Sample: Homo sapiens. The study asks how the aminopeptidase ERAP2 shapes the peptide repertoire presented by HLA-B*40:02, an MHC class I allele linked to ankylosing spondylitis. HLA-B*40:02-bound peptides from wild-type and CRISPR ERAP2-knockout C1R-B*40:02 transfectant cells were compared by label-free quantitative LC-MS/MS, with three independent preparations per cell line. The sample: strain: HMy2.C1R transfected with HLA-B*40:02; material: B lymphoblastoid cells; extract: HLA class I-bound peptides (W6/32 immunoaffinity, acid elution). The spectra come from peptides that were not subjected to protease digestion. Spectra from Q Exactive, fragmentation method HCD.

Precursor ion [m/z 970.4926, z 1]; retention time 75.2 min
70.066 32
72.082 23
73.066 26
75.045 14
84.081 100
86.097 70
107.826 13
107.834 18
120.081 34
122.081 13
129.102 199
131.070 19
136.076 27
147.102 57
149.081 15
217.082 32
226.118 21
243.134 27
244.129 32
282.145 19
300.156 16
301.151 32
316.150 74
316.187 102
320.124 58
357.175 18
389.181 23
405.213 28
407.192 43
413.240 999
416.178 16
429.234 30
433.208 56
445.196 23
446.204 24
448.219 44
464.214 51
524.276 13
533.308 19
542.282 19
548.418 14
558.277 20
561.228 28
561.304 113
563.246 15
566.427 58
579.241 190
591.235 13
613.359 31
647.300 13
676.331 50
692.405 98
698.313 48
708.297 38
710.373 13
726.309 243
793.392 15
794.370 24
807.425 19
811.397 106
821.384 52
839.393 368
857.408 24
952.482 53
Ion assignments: 692.405 y6, 807.425 y7, 407.192 b3, 464.214 b4, 579.241 b5, 726.309 b6, 839.393 b7, 446.204 b4-H2O, 561.228 b5-H2O, 708.297 b6-H2O, 821.384 b7-H2O, 698.313 a6, 811.397 a7, 952.482 p-H2O, 301.151 internal DKG, 320.124 internal GDF, 416.178 internal DKGD, 433.208 internal GDFI, 448.219 internal KGDF, 84.081 Imm-K-NH3, 86.097 Imm-L/I, 120.081 Imm-F, 136.076 Imm-Y
Proposed sequence: YDKGDFIL
Confidence in the match: 99%
Other candidates: none found
Modifications: none
Molecular formula: C46H67N9O14
Theoretical neutral mass: 969.4807 Da
Precursor error: +4.7 ppm
Share of listed intensity explained: 44%
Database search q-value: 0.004
Neutral mass: 969.485 Da